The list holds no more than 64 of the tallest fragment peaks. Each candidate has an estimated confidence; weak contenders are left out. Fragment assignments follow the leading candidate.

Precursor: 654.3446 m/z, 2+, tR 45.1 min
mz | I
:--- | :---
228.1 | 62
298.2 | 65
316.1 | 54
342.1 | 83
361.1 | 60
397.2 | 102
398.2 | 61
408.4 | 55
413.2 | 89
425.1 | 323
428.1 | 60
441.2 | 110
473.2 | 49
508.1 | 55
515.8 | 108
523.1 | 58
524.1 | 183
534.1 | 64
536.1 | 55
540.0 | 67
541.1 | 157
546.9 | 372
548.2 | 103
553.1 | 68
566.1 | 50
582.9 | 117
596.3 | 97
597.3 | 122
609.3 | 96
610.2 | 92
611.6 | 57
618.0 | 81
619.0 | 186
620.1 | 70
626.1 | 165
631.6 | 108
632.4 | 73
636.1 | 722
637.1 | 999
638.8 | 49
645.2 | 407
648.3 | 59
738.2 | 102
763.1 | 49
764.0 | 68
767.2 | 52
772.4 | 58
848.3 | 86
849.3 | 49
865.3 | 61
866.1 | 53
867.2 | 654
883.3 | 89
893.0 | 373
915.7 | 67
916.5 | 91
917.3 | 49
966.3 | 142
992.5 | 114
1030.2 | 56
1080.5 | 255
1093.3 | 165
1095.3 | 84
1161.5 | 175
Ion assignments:
425.1 y_3 +YDK
524.1 y_4 +V
637.1 y_5 +L
738.2 y_6 +T
867.2 y_7 +E
966.3 y_8 +V
1080.5 y_9 +N
228.1 b_2 +LN
342.1 b_3 +N
441.2 b_4 +V
883.3 b_8
1161.5 b_10 +YD
553.1 b_5-NH3
767.2 b_7-NH3
865.3 b_8-H2O
413.2 a_4
645.2 p-H2O^2+
Possible sequences:
#1 LNNVETLVYDK [99%]
Formula: C58H94N14O20 | Calculated monoisotopic mass: 1306.6769 Da | Mass error: -1.7 ppm | Intensity explained: 43% | Bond coverage: 8 of 10 | Neutral mass: 1306.675 Da

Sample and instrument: The peptides result from digestion with trypsin. The instrument in this experiment was Orbitrap Fusion Lumos; ions were fragmented by CID. The fragment scans are low resolution (about ±0.5 m/z).